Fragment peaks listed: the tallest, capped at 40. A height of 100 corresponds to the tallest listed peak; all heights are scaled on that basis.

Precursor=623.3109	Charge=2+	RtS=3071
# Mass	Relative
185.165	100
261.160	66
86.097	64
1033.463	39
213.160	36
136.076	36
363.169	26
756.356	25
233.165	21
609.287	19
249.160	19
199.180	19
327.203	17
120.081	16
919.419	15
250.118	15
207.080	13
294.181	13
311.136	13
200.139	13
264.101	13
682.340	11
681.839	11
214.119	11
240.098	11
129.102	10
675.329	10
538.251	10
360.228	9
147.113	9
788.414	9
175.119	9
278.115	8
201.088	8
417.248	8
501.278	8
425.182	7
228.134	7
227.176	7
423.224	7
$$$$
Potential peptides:
- LVNYFADEFK [0.99]
Modifications: none
Chemical formula: C60H84N12O17
Mass error: -0.4 ppm
Intensity explained: 60%
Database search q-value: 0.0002
Protein: Heat shock protein 70 (PSYICH_LOCUS95, A0A9P0CH00)
Location: 238-247
Protein's organism: Psylliodes chrysocephalus
Stretches of unproven order: L1-V2
What each peak is: 147.113 [y1] | 294.181 [y2] | 423.224 [y3] | 538.251 [y4] | 609.287 [y5] | 756.356 [y6] | 919.419 [y7] | 1033.463 [y8] | 213.160 [b2] | 327.203 [b3] | 129.102 [y1-H2O] | 185.165 [a2] | 214.119 [int VN] | 250.118 [int NY-CO] | 278.115 [int NY] | 425.182 [int NYF] | 86.097 [imm L/I] | 120.081 [imm F] | 136.076 [imm Y]

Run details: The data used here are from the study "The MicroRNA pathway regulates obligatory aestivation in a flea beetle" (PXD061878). Taxonomy: Psylliodes chrysocephalus. Protease: trypsin. Spectra from Q Exactive, fragmentation method HCD.